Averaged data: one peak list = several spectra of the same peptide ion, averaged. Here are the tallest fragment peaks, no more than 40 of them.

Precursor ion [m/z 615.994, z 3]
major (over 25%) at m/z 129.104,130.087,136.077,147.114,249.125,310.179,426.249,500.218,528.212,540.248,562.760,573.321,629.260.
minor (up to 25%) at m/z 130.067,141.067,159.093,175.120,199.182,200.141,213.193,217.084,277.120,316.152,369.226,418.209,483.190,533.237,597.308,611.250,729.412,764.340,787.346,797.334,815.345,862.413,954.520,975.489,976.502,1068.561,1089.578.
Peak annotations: {"175.120": "y1 +R", "369.226": "y3 +PP", "426.249": "y4 +G", "573.321": "y5 +F", "729.412": "y7 +GV", "954.520": "y10 +AGP", "136.077": "Y immonium"}
Match: LGYGA[+42.0470]M[+15.9949]QLAGPGVFGPPR 90%
Molecular formula: C85H132N22O22S | Calculated monoisotopic mass: 1844.9607 Da | Intensity explained: 23% | Bonds covered: 6 of 17 | Organism: Escherichia coli | Stretches of unproven order: L1-L8, A9-P11, G12-V13

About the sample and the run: The sample originates from Escherichia coli. Tandem mass spectra were obtained by HCD.